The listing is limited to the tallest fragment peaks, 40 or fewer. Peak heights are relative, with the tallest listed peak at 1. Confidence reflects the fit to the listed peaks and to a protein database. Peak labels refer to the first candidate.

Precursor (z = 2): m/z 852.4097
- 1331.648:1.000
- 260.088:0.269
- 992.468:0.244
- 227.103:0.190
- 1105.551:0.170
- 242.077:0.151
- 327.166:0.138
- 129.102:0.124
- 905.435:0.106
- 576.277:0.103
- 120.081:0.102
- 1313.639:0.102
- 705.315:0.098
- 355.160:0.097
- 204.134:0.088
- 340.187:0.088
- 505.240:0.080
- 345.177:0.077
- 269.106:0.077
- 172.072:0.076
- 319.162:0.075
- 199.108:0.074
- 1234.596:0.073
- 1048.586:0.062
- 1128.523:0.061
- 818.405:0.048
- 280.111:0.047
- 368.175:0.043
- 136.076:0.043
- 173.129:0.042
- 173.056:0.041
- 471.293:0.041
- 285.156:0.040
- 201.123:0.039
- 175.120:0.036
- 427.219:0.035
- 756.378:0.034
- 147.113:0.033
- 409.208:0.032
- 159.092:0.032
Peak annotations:
y1-H2O+ 129.102
y1+ 147.113
immonium W 159.092
b2+ 173.056
int(SL-CO) 173.129
int(PE-CO) 199.108
int(SL) 201.123
y2+ 204.134
int(PE) 227.103
b3-H2O+ 242.077
b3+ 260.088
y3+ 319.162
int(LPE) 340.187
b4-H2O+ 355.160
int(SLPE) 427.219
y4+ 505.240
y5+ 576.277
y6+ 705.315
y7+ 818.405
y8+ 905.435
y9+ 992.468
y10+ 1105.551
y11+ 1234.596
y12-H2O+ 1313.639
y12+ 1331.648
Likeliest peptide: GDSLPELSSIEAWDGK (prob. 0.99)
Modifications: none
Theoretical neutral mass: 1702.8050 Da
Precursor error: -0.1 ppm
Backbone bonds with an ion: 14 of 15
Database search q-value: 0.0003
Protein: protein disulfide-isomerase (NEMVEDRAFT_v1g117546, A7SGL1)
Location: 388-403
Measured neutral mass: 1702.805 Da

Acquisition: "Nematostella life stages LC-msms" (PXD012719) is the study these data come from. The sample was obtained from Nematostella vectensis. The peptides result from digestion with trypsin. Tandem mass spectra were obtained on Q Exactive. Fragment m/z values are singly charged equivalents where a charge could be assigned, and as recorded otherwise.